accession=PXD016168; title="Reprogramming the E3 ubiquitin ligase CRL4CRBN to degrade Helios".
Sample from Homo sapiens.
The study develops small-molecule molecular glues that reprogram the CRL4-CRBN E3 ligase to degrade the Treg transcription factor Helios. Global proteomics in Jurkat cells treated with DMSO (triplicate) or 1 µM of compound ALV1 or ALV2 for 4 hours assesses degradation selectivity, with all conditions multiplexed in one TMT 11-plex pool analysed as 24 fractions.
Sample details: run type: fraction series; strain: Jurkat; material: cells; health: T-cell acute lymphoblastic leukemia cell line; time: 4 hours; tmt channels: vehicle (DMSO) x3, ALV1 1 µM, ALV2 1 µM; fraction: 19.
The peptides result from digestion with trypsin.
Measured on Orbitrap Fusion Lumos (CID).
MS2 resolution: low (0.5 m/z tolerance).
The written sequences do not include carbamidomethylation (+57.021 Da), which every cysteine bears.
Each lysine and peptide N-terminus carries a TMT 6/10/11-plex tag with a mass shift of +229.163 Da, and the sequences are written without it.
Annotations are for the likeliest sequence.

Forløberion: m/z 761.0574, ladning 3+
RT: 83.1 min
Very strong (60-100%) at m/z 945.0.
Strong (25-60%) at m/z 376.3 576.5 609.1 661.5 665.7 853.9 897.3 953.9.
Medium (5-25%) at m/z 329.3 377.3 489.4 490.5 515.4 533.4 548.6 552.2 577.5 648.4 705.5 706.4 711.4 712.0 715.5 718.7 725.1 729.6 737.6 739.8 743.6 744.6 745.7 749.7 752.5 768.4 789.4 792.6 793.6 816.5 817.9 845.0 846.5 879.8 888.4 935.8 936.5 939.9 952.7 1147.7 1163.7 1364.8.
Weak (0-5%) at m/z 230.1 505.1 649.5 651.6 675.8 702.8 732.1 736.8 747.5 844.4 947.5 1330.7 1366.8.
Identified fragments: 376.3: y1 +K | 489.4: y2 +I | 576.5: y3 +S | 705.5: y4 +E | 792.6: y5 +S | 952.7: y6 +C | 533.4: y7++ +L | 609.1: b9++ | 665.7: b10++ +L | 745.7: b11++ +C | 897.3: b14++ +SES | 953.9: b15++ +I | 732.1: y11-H2O++ | 377.3: y1 iso1 | 490.5: y2 iso1 | 577.5: y3 iso1 | 793.6: y5 iso1
Match: HATDFATENLCSESIK (near certain, 99%)
Elemental formula: C92[13C]8H159N23[15N]2O33S; Precursor mass error: +1.8 ppm; Share of listed intensity explained: 42%; Bond coverage: 7 of 15; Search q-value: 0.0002; Protein match: Helicase POLQ-like (HELQ, Q8TDG4); Location: 139-154; Taxon: Homo sapiens